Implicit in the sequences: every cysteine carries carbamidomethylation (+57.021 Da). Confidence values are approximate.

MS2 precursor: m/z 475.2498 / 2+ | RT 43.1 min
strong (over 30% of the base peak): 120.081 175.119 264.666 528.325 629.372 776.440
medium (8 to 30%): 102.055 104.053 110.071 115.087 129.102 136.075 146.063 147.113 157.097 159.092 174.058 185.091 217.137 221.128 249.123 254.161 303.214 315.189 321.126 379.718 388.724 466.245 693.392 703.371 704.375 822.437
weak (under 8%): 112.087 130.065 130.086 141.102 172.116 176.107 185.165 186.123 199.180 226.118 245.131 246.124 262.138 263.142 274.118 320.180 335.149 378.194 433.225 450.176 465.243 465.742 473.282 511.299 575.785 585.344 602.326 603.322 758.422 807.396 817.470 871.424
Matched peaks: 175.119: y1; 303.214: y2; 528.325: y4; 264.666: y4++; 629.372: y5; 315.189: y5++; 776.440: y6; 388.724: y6++; 174.058: b1; 321.126: b2; 511.299: y4-NH3; 379.718: y6-H2O++; 146.063: a1; 466.245: precursor-H2O++; 221.128: int. FT-CO; 226.118: int. PQ; 249.123: int. FT; 104.053: imm M; 112.087: imm R-NH3; 120.081: imm F
Likeliest peptide: [Acetyl]-MFTPQKR - 98%
Formula: C42H68N12O11S | Mass error: -0.1 ppm | Matched intensity: 58% | Cleavages seen: 5 of 6 | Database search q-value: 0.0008 | Organism: Marchantia polymorpha | Neutral mass: 948.485 Da

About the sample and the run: Material from Marchantia polymorpha was analysed. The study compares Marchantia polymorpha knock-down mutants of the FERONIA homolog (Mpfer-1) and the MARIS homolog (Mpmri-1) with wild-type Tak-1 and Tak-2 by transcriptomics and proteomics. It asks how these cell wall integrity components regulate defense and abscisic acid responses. Sample conditions: run type: fraction series; material: thallus with rhizoids; pooled conditions: Tak-1, Tak-2, Mpfer-1, Mpmri-1; extract: strong cation exchange fractionation; fraction: SCX fraction 8. The peptides result from digestion with trypsin. The mass spectrometer used was Q Exactive Plus, with HCD as the fragmentation method.